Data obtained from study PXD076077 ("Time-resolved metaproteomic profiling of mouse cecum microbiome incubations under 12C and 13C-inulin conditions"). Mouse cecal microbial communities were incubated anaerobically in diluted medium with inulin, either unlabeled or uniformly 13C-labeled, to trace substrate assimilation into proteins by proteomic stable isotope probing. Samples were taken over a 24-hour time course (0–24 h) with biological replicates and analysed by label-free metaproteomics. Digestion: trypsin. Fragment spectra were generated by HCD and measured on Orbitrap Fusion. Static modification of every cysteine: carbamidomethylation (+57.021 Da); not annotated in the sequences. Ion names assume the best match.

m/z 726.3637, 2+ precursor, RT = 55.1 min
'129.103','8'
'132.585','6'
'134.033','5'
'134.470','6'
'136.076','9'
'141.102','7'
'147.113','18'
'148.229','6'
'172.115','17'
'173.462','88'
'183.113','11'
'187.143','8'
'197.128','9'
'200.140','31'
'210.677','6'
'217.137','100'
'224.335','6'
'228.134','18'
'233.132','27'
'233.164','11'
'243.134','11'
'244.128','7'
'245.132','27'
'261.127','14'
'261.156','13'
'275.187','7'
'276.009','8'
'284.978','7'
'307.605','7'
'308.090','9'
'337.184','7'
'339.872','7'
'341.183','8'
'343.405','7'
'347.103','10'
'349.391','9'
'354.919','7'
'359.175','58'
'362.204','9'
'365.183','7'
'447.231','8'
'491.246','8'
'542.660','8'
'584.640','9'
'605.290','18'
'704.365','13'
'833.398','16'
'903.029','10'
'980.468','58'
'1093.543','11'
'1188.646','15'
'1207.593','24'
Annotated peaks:
147.113  y1
261.156  y2
362.204  y3
491.246  y4
605.290  y5
833.398  y7
980.468  y8
1093.543  y9
1207.593  y10
245.132  b2
359.175  b3
129.103  y1-18
244.128  y2-17
217.137  a2
200.140  int IN-28
228.134  int IN
Sequence: MINIFEVNETNK, 99%
Chemical formula: C63H102N16O21S
Cleavages seen: 9 of 11
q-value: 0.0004
Order not shown by the fragments: M1-I2, E6-V7